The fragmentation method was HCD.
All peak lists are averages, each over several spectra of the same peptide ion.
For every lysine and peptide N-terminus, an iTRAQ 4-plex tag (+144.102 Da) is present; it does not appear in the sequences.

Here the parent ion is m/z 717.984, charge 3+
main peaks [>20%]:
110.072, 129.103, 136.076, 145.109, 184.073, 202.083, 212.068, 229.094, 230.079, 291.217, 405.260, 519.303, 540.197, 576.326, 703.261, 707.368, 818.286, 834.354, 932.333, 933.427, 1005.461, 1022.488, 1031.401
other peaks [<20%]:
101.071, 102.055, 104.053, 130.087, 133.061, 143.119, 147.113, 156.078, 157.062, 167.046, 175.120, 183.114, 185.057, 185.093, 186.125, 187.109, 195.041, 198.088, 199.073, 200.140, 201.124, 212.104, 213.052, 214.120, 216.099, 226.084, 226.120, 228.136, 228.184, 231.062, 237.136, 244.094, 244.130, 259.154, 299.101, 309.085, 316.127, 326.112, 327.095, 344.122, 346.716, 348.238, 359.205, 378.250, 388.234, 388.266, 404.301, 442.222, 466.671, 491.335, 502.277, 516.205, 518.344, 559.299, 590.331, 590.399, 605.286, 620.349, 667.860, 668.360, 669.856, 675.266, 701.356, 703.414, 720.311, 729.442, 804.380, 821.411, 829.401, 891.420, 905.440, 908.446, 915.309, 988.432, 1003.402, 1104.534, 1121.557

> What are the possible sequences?
S(ph)NNYDNVVNSNMGNNK
Reliability: very strong, 99%

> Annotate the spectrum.
- 291.22: y1
- 932.33: b6
- 576.33: y4
- 136.08: immonium Y
- 405.26: y2
- 230.08: internal DN
- 1031.40: b7
- 834.35: b6-H3PO4
- 202.08: internal NS
- 145.11: tag ion
- 1022.49: y8
- 707.37: y5
- 818.29: b5
- 229.09: internal NN
- 519.30: y3
- 1005.46: y8-NH3
- 933.43: b7-H3PO4
- 703.26: b4
- 540.20: b3
- 184.07: internal NS-H2O
- 908.45: y7
- 720.31: b5-H3PO4
- 821.41: y6
- 214.12: internal NV
- 104.05: immonium M
- 559.30: y4-NH3
- 388.23: y2-NH3
- 605.29: b4-H3PO4
- 1003.40: a7
- 186.13: internal NV-CO
- 891.42: y7-NH3
- 915.31: b6-NH3
- 1104.53: y9-NH3
- 442.22: b3-H3PO4
- 502.28: y3-NH3
- 1121.56: y9
- 316.13: internal NSN
- 804.38: y6-NH3
- 675.27: a4